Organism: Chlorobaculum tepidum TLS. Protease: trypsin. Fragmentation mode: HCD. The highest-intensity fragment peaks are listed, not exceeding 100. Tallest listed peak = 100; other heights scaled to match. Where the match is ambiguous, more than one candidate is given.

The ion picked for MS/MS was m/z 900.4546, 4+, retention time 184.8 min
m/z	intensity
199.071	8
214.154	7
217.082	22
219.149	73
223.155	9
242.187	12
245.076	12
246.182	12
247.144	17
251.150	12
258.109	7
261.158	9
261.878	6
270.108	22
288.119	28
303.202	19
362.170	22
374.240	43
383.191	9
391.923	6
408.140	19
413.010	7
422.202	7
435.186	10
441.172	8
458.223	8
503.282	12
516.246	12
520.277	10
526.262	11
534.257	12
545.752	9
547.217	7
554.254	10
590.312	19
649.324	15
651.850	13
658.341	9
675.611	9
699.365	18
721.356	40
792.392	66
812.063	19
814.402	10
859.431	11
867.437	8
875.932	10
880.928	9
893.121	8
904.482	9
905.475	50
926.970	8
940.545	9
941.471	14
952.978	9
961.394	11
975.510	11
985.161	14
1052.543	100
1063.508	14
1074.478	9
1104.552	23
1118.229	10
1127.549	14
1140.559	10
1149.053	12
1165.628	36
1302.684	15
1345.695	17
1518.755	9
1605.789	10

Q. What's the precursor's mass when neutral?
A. 3597.789 Da, from (m/z − 1.00728) × 4.

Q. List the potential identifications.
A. VFDTALKEAEQLKDEYISSEHLFIAMSEAGVK
Probability correct: 99%

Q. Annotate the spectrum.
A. 246.182 y2 | 303.202 y3 | 374.240 y4 | 503.282 y5 | 590.312 y6 | 721.356 y7 | 792.392 y8 | 905.475 y9 | 1052.543 y10 | 1165.628 y11 | 1302.684 y12 | 651.850 y12 2+ | 1518.755 y14 | 1605.789 y15 | 941.471 y17 2+ | 1063.508 y19 2+ | 1127.549 y20 2+ | 1118.229 y30 3+ | 247.144 b2 | 362.170 b3 | 534.257 b5 | 904.482 b8 | 975.510 b9 | 1104.552 b10 | 1345.695 b12 | 859.431 b15 2+ | 1149.053 b20 2+ | 812.063 b21 3+ | 516.246 b5-H2O | 1140.559 b20-NH3 2+ | 219.149 a2 | 199.071 int. DT-H2O | 217.082 int. DT | 223.155 int. HL-CO | 242.187 int. LK | 245.076 int. DE | 251.150 int. HL | 258.109 int. EQ | 261.158 int. LF | 270.108 int. DTA-H2O | 288.119 int. DTA | 408.140 int. DEY | 435.186 int. FDTA | 441.172 int. SSEH | 458.223 int. KEAE

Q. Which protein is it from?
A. Probable chaperone protein ClpB 2 (clpB2, Q8KA87), residues 93 to 124.

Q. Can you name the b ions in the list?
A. b2, b3, b5, b8, b9, b10, b12, b15, b20 and b21.

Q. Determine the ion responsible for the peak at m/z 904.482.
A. The annotation at m/z 904.482 is b8, which stands for the first 8 residues (VFDTALKE), charge 1+.